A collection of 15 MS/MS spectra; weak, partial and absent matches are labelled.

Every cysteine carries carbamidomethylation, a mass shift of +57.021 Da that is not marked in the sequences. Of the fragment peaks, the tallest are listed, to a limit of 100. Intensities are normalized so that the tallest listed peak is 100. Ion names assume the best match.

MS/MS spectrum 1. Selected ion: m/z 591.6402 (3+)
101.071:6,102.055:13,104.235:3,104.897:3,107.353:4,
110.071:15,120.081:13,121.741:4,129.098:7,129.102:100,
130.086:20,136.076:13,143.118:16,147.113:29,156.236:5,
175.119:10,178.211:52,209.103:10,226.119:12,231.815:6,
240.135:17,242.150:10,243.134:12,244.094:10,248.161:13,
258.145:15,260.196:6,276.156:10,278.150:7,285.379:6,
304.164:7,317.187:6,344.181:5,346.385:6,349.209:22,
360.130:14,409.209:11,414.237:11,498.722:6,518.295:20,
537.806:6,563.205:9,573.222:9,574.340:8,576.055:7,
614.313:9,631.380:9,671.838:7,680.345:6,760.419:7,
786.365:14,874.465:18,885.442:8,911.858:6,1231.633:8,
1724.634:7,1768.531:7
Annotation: imm Q = 101.071, imm E = 102.055, y1-18 = 129.102, y1-17 = 130.086, y1 = 147.113, y2-18 = 258.145, y2 = 276.156, y4 = 518.295, y5 = 631.380, y11-17(2+) = 671.838, y11(2+) = 680.345, y6 = 760.419, y7 = 874.465, y10 = 1231.633
Rank 1: [Acetyl]-EKIQEDINEINKEK isolated at M+1
Assignment confidence: high, 98%
Bonds covered: 8 of 13

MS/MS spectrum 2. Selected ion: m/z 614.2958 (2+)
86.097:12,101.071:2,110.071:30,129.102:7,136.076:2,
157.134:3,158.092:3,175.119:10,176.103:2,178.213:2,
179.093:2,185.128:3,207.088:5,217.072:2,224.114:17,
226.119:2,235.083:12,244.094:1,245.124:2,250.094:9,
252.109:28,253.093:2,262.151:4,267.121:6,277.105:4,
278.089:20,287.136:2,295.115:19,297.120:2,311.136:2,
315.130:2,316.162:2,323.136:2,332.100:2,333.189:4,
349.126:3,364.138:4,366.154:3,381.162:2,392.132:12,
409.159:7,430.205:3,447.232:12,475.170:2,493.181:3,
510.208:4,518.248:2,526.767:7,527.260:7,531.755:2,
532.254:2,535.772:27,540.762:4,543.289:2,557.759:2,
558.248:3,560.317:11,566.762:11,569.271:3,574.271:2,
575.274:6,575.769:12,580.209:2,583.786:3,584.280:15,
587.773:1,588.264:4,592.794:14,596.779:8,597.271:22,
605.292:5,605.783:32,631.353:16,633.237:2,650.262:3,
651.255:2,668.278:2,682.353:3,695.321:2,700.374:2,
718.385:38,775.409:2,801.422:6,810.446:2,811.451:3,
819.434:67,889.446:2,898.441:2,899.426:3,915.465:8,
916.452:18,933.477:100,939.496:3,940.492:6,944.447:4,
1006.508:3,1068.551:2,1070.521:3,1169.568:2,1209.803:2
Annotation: imm L/I = 86.097, imm H = 110.071, int. AI-28 = 157.134, y1-17 = 158.092, y1 = 175.119, int. AI = 185.128, int. HN-28 = 224.114, y2-17 = 245.124, int. HN = 252.109, y2 = 262.151, y3-17 = 316.162, y3 = 333.189, y4-17 = 430.205, y4 = 447.232, y10-18(2+) = 526.767, y10-17(2+) = 527.260, y10(2+) = 535.772, y5-17 = 543.289, y5 = 560.317, prec-17(2+) = 605.783, y6 = 631.353, y7-18 = 700.374, y7 = 718.385, y8-18 = 801.422, y8 = 819.434, y9-18 = 915.465, y9-17 = 916.452, y9 = 933.477
Rank 1: [Acetyl]-N[Deamidated]HNTSAINASR
Assignment confidence: fairly high, 90%
Precursor error: +10.6 ppm
Bonds covered: 10 of 10

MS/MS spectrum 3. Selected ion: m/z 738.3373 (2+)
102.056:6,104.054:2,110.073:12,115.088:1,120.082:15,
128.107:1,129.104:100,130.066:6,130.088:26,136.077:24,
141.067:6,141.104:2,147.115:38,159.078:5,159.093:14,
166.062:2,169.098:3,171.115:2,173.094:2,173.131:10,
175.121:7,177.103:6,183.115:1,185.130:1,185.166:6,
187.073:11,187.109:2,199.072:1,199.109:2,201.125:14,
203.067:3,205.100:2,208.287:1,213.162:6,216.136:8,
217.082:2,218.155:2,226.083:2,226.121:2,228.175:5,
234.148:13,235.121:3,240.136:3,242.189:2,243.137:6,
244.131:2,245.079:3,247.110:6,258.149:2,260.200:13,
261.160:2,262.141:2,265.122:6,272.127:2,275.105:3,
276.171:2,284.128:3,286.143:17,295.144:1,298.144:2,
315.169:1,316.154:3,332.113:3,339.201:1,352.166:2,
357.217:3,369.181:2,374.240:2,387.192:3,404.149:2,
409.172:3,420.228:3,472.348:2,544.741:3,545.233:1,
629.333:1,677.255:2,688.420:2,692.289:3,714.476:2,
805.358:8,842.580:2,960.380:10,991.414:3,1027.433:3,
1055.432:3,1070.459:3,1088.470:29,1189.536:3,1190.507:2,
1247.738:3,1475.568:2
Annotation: nothing assigned
Rank 1: unknown

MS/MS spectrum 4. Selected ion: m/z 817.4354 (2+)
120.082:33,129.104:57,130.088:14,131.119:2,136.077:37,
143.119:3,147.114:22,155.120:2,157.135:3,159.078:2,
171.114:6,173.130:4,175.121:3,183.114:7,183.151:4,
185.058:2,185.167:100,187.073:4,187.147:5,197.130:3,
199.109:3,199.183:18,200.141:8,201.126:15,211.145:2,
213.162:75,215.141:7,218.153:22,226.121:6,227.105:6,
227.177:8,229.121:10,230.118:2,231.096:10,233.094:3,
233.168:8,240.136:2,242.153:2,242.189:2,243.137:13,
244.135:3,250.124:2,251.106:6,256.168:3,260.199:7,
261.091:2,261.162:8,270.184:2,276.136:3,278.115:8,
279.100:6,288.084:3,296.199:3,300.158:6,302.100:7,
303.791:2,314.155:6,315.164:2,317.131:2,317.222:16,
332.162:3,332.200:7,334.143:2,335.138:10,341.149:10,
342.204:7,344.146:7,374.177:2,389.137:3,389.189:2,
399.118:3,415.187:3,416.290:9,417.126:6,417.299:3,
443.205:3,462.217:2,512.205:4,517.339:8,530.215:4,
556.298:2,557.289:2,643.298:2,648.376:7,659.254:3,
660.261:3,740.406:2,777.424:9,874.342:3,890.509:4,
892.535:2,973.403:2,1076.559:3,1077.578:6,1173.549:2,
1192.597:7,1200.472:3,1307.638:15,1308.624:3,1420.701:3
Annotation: nothing assigned
Rank 1: unassigned

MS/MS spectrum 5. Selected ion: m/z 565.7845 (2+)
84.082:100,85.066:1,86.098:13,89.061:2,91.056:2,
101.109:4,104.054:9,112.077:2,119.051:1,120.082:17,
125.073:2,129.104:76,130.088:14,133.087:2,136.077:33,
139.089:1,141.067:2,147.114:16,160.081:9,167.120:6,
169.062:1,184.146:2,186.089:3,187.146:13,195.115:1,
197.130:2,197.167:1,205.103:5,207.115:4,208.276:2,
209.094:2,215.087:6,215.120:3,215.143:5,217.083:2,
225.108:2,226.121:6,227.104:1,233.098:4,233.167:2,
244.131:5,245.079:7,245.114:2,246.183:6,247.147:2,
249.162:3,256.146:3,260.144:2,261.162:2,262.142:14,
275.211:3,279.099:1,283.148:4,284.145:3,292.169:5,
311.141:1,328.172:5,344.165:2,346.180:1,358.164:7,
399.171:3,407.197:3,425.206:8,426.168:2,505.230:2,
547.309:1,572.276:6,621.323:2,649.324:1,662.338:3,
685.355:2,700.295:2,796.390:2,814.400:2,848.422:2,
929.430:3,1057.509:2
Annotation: imm K-17 = 84.082, imm L/I = 86.098, imm K = 101.109, imm F = 120.082, y1-18 = 129.104, y1-17 = 130.088, imm Y = 136.077, y1 = 147.114, a2 = 217.083, y2-18 = 244.131, b2 = 245.079, y2-17 = 245.114, y2 = 262.142, b3 = 358.164, y3-18 = 407.197, y3 = 425.206, int. FYN[Deamidated] = 426.168, y4 = 572.276
Rank 1: DEILSFYN[Deamidated]K isolated at M+1
Assignment confidence: high, 99%
Bonds covered: 6 of 8

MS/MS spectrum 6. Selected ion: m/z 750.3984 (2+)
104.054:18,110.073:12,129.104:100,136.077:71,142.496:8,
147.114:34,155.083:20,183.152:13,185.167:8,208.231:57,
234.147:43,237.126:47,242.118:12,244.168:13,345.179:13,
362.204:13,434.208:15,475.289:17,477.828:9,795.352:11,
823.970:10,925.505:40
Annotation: nothing assigned
Rank 1: no confident match

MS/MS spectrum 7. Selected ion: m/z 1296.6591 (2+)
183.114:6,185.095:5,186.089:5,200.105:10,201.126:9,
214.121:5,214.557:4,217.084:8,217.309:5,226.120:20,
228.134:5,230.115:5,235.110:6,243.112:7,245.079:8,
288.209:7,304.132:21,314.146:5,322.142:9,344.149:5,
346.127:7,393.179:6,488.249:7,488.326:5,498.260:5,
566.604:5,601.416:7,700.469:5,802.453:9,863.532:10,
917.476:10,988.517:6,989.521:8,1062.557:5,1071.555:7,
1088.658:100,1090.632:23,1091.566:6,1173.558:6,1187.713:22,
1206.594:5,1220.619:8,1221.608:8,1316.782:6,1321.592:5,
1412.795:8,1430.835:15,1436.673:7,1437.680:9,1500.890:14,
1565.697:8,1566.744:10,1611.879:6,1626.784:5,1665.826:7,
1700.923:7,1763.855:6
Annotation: nothing assigned
Rank 1: unassigned

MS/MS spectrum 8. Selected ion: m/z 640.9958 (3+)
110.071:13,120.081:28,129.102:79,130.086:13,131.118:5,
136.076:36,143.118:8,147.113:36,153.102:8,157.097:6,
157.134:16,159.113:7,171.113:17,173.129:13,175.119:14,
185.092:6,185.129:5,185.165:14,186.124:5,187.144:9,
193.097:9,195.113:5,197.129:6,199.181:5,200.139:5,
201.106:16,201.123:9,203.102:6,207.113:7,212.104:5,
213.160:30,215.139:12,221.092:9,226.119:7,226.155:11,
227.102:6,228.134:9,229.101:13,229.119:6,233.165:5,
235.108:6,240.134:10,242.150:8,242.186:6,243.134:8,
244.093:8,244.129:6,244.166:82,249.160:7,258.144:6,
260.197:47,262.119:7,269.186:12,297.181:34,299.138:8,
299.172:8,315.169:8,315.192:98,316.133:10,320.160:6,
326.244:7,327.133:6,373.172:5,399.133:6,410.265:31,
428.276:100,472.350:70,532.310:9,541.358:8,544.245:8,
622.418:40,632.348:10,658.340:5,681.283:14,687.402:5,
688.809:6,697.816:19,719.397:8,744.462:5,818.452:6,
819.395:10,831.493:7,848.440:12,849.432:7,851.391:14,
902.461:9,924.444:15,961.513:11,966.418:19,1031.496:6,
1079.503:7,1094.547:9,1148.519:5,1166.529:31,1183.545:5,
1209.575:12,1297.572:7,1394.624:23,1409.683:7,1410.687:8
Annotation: nothing assigned
Rank 1: unassigned

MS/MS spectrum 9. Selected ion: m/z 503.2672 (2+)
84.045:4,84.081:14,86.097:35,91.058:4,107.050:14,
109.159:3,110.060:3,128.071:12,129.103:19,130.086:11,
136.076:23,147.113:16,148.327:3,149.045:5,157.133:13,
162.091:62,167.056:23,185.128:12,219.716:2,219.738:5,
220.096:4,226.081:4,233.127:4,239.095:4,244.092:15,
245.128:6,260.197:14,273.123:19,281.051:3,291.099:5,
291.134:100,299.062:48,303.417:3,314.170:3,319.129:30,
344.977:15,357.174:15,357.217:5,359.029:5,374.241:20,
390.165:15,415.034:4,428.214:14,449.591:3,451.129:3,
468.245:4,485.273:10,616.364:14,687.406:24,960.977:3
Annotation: nothing assigned
Rank 1: no peptide assigned

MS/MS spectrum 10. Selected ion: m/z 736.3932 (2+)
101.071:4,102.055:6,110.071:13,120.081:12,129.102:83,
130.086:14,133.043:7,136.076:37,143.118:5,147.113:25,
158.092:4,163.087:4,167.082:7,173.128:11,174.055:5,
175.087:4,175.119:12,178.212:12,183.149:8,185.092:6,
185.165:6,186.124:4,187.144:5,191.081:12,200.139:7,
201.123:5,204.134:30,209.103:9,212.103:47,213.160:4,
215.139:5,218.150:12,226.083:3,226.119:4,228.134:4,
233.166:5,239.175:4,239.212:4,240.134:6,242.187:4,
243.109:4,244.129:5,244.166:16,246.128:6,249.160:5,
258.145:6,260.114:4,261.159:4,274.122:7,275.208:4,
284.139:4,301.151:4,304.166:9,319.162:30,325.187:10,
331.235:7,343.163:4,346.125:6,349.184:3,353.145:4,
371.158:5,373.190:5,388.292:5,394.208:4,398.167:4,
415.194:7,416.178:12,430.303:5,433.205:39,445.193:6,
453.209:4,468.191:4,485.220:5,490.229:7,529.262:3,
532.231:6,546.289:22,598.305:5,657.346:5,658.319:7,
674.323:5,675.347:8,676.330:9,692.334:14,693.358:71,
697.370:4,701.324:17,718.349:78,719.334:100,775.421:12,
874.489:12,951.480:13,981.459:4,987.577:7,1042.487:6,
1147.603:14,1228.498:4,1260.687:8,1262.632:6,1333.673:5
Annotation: imm E = 102.055, y1-18 = 129.102, y1-17 = 130.086, imm C(cam) = 133.043, y1 = 147.113, y2-18 = 200.139, y2-17 = 201.123, b2 = 212.103, y2 = 218.150, b3 = 325.187, y3 = 331.235, y4 = 430.303, b4-17 = 468.191, b4 = 485.220, b5 = 598.305, b6 = 697.370, y7 = 775.421, y8 = 874.489, y9 = 987.577, b9 = 1042.487, y10 = 1147.603, y11 = 1260.687
Rank 1: PNICIVSEEVLAK
Assignment confidence: high, 99%
Precursor error: -2.3 ppm
Bonds covered: 9 of 12

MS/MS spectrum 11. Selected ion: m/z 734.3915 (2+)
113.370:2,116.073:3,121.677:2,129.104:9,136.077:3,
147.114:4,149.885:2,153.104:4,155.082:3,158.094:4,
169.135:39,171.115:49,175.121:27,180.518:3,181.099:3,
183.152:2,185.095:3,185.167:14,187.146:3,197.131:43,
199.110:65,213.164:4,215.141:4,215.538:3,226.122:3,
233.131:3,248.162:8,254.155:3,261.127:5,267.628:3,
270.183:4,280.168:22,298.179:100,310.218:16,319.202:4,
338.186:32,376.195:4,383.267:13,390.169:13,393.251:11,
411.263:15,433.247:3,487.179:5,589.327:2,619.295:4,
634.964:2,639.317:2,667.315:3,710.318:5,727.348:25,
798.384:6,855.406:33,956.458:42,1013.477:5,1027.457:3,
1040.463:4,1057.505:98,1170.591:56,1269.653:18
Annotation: nothing assigned
Rank 1: no reliable match

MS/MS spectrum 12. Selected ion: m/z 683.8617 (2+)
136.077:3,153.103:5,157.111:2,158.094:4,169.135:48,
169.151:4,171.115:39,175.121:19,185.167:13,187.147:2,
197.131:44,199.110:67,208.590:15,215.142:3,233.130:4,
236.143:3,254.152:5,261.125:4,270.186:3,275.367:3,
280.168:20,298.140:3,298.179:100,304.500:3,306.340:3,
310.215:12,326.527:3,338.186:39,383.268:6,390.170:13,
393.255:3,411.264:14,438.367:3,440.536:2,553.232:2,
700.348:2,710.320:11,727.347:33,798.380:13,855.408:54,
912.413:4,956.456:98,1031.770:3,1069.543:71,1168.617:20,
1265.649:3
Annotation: nothing assigned
Rank 1: unassigned

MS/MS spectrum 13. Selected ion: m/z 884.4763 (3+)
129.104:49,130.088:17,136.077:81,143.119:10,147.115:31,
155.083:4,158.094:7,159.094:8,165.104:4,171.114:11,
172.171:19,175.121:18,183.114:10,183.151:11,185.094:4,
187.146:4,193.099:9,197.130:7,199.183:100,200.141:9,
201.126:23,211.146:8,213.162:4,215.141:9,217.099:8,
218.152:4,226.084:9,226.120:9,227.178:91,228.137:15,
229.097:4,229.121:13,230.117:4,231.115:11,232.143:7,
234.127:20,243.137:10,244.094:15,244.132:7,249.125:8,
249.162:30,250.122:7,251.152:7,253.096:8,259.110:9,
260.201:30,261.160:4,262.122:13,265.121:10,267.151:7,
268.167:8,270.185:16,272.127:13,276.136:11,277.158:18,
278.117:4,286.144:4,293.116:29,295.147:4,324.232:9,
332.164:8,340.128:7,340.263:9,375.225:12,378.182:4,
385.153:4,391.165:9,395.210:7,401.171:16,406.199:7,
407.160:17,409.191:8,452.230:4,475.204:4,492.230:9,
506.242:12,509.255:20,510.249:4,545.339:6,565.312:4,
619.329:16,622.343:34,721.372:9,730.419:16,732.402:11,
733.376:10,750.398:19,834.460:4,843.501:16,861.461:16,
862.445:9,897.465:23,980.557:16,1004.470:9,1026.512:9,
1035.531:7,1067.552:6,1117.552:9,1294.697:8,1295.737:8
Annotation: nothing assigned
Rank 1: unassigned

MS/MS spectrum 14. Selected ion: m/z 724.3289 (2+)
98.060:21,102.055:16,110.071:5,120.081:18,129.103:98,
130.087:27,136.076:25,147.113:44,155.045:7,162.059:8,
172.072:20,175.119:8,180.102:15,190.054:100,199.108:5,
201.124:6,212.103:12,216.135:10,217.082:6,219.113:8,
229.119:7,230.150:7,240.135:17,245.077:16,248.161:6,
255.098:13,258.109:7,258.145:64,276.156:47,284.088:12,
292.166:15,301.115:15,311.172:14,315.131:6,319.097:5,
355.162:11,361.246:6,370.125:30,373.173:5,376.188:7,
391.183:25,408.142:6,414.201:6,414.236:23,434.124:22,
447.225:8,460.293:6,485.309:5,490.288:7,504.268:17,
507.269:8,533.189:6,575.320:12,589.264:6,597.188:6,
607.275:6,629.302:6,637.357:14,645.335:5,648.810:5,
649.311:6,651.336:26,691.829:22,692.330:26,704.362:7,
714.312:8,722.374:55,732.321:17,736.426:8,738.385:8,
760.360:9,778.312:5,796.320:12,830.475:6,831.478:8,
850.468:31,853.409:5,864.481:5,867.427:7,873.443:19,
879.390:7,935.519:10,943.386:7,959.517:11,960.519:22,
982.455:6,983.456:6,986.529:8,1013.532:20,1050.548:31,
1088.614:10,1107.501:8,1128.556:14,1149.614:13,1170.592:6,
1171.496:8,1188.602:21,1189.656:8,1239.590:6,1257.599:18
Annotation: imm E = 102.055, imm F = 120.081, y1-18 = 129.103, y1-17 = 130.087, imm Y = 136.076, y1 = 147.113, a1 = 162.059, b1 = 190.054, int. LD-28 = 201.124, int. ED-28 = 217.082, int. AF = 219.113, int. LD = 229.119, int. ED = 245.077, b2-64 = 255.098, y2-18 = 258.145, y2 = 276.156, int. YK = 292.166, b2 = 319.097, b3-64 = 370.125, y3-18 = 373.173, int. FLD = 376.188, y3 = 391.183, int. EDY = 408.142, b3 = 434.124, int. AFLD = 447.225, int. KAFL = 460.293, y4 = 504.268, y8(2+) = 507.269, b4-64 = 533.189, b4 = 597.188, y10(2+) = 629.302, y5 = 651.336, prec-64(2+) = 691.829, prec-64(2+) iso1 = 692.330, y6-18 = 704.362, y6 = 722.374, b6-64 = 732.321, b6-18 = 778.312, b6 = 796.320, y7 = 850.468, b7-64 = 879.390, b7 = 943.386, y8 = 1013.532, b9-64 = 1107.501, y9 = 1128.556, b9 = 1171.496, y10-18 = 1239.590, y10 = 1257.599
Rank 1: [Acetyl]-M[Oxidation]EDYKAFLDEK isolated at M+1
Assignment confidence: high, 99%
Bonds covered: 10 of 10

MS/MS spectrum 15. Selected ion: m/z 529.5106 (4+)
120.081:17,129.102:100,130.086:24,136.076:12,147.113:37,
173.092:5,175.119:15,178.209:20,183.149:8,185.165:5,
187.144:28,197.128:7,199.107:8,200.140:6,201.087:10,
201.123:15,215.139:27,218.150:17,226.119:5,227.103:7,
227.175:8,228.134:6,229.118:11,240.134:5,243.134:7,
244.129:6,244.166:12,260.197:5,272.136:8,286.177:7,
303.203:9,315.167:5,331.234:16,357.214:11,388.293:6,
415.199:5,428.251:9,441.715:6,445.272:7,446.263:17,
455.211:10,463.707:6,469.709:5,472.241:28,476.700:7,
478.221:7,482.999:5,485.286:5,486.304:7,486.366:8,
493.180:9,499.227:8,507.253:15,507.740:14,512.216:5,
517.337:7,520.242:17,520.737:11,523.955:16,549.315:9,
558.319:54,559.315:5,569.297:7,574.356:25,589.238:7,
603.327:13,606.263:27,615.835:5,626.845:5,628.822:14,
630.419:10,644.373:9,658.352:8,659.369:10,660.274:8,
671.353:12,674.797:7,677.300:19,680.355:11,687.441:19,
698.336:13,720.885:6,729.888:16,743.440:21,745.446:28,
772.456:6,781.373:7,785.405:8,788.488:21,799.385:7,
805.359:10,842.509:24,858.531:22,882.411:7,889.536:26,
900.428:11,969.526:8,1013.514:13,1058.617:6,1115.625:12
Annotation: nothing assigned
Rank 1: no reliable match

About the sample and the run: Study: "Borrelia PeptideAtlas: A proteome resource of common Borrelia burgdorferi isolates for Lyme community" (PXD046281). In terms of species, the sample is from Borreliella burgdorferi.